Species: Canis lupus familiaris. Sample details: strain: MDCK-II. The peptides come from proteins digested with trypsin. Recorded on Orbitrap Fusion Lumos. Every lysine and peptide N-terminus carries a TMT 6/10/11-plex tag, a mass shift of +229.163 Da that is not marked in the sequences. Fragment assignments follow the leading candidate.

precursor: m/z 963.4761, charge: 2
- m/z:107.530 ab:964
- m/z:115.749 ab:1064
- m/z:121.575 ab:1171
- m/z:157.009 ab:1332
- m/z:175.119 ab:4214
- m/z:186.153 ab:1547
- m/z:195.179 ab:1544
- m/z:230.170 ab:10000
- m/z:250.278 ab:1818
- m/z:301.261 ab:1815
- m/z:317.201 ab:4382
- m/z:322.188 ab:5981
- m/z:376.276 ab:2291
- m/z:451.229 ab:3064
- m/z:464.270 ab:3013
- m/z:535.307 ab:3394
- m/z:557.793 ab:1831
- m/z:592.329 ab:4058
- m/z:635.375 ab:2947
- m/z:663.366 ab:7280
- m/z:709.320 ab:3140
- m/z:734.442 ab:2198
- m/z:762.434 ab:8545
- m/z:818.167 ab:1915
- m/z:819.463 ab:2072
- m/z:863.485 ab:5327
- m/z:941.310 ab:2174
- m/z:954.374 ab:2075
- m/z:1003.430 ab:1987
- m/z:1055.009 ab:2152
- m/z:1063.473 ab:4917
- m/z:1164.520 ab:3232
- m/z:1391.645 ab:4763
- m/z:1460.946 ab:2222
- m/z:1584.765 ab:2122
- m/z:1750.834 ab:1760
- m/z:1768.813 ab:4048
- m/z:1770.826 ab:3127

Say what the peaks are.
  175.119 y1 +R
  322.188 y2 +F
  451.229 y3 +E
  709.320 y5 +EE
  1063.473 y8 +PQE
  1164.520 y9 +T
  1391.645 y12 +GAV
  317.201 b1 +S
  464.270 b2 +F
  535.307 b3 +A
  592.329 b4 +G
  663.366 b5 +A
  762.434 b6 +V
  863.485 b7 +T
  635.375 a5
  734.442 a6
  230.170 cleaved tag

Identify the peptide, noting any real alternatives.
SFAGAVTPQEEEEFR
Confidence in the match: confident

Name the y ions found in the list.
y1, y2, y3, y5, y8, y9 and y12.

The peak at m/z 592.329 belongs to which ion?
mz=592.329; ion=b4; description=the first 4 residues (SFAG), charge 1+

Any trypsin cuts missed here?
It has none.